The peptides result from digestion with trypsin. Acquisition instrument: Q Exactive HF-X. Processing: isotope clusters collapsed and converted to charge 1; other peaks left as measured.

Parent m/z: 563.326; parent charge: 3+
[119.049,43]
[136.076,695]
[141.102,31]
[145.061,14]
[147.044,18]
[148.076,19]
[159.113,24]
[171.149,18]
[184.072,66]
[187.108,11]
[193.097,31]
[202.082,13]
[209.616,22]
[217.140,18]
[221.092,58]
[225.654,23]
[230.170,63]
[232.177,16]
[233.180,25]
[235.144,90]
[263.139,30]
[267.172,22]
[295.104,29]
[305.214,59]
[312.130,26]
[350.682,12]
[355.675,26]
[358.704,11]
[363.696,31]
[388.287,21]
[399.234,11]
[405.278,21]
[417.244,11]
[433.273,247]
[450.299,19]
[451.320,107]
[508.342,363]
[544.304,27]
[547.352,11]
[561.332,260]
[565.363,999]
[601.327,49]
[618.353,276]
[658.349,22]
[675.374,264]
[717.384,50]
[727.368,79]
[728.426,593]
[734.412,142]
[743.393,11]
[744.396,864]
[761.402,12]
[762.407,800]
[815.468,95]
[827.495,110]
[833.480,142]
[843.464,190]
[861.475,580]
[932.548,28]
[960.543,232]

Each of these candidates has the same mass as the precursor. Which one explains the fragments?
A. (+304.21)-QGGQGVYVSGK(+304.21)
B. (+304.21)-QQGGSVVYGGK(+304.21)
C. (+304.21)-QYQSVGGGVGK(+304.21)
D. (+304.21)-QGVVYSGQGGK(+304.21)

Choice B ((+304.21)-QQGGSVVYGGK(+304.21)). Match counts for b and y ions: 4 for A, 12 for B, 3 for C and 4 for D.

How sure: firm, 99%
What each peak is: 136.076: imm Y | 145.061: internal-GS | 159.113: internal-SV-CO | 184.072: internal-GGS-H2O | 187.108: internal-SV | 193.097: internal-YG-CO | 202.082: internal-GGS | 221.092: internal-YG | 235.144: internal-VY-CO | 263.139: internal-VY | 305.214: intact tag | 405.278: a1 | 433.273: b1 | 451.320: y1 | 508.342: y2 | 544.304: b2-NH3 | 547.352: y3-H2O | 561.332: b2 | 565.363: y3 | 601.327: b3-NH3 | 618.353: b3 | 658.349: b4-NH3 | 675.374: b4 | 728.426: y4 | 734.412: a5 | 744.396: b5-H2O | 762.407: b5 | 827.495: y5 | 833.480: a6 | 843.464: b6-H2O | 861.475: b6 | 932.548: a7 | 960.543: b7